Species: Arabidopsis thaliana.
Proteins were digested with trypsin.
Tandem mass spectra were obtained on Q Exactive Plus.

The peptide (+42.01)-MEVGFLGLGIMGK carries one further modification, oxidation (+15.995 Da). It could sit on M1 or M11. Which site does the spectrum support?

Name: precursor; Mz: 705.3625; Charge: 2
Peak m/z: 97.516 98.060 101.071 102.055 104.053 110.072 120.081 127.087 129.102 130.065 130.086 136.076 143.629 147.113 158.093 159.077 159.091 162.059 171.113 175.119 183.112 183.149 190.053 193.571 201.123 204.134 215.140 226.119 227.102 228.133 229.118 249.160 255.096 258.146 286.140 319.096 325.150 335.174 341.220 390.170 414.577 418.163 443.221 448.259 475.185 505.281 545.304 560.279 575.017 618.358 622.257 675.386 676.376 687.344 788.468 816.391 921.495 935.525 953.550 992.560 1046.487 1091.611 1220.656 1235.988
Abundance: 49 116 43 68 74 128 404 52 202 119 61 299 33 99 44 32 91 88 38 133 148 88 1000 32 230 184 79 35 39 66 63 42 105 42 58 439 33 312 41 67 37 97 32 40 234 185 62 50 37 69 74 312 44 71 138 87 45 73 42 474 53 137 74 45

A modification at M1 accounts for b1 at 190.053, b2 at 319.096 and y10 at 992.560, whereas one at M11 does not. The modification is on M1: (+42.01)-M(+15.99)EVGFLGLGIMGK.

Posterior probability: 99%
Peak assignments: b1 (190.053) | y10 (992.560) | b2 (319.096) | imm F (120.081) | y7 (675.386) | y3 (335.174) | b4 (475.185) | int(EV-CO) (201.123) | y1-H2O (129.102) | y5 (505.281) | y2 (204.134) | y8 (788.468) | b2-CH4SO (255.096) | y1 (147.113) | b3 (418.163) | a1 (162.059) | b5 (622.257) | imm M (104.053) | y6 (618.358) | imm E (102.055) | a3 (390.170) | int(GLG) (228.133) | int(EV) (229.118) | y1-NH3 (130.086) | int(EVG) (286.140) | int(LGLG) (341.220) | y4 (448.259) | int(LG) (171.113)